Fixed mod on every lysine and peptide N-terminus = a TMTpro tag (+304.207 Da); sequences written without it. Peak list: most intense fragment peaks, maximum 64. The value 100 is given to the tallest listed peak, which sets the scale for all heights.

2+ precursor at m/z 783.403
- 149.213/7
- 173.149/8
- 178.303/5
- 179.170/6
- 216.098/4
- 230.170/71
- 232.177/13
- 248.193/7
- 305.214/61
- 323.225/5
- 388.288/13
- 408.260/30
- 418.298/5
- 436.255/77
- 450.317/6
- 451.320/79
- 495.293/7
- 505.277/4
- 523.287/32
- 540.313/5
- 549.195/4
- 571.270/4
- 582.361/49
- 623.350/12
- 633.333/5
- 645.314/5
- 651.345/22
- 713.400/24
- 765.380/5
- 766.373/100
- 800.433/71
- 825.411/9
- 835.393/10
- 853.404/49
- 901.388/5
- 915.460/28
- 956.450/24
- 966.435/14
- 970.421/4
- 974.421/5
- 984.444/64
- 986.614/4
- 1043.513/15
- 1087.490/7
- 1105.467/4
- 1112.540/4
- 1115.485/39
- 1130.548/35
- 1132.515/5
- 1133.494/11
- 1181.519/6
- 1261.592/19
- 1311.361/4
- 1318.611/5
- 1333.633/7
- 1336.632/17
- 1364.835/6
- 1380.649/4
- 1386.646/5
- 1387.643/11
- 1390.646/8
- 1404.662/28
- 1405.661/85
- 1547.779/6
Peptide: MSQDSMMK - secure
Share of listed intensity explained: 68% | Backbone bonds with an ion: 7 of 7 | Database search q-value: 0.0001 | From protein: Disabled homolog 2 (Dab2, P98078) | Position in protein: 68-75 | Organism: Mus musculus | Measured neutral mass: 1564.791 Da | Stretches of unproven order: none
Peak labels: 216.098: int(SQ); 305.214: tag ion; 408.260: a1; 436.255: b1; 451.320: y1; 495.293: a2; 505.277: b2-H2O; 523.287: b2; 582.361: y2; 623.350: a3; 633.333: b3-H2O; 651.345: b3; 713.400: y3; 766.373: b4; 800.433: y4; 825.411: a5; 835.393: b5-H2O; 853.404: b5; 915.460: y5; 956.450: a6; 966.435: b6-H2O; 984.444: b6; 1043.513: y6; 1087.490: a7; 1112.540: y7-H2O; 1115.485: b7; 1130.548: y7

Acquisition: Organism of origin: Mus musculus. Sample conditions: strain: C57BL/6J; genotype: wild type; mixed in run: ages 6, 15, 24 and 30 months. Digestion was done with trypsin. The data come from Orbitrap Fusion Lumos.